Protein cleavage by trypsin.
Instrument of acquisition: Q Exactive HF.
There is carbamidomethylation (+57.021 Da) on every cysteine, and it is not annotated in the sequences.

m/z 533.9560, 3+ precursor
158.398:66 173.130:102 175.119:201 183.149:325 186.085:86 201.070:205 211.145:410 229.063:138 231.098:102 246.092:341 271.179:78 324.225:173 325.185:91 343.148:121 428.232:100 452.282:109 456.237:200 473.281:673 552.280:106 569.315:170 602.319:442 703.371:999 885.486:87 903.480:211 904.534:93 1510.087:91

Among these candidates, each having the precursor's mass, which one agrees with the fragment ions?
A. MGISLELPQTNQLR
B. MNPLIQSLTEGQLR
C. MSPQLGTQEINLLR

B fits best.

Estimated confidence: very strong
Fragment annotation:
y6 703.371
y4 473.281
y5 602.319
int(PL) 211.145
b2 246.092
int(PL-CO) 183.149
y8 903.480
y1 175.119
int(PLI) 324.225
b5 569.315
b2-NH3 229.063
b3 343.148
b5-NH3 552.280
int(TE) 231.098
int(NPL) 325.185
y8-H2O 885.486
int(GQ) 186.085
y2-NH3 271.179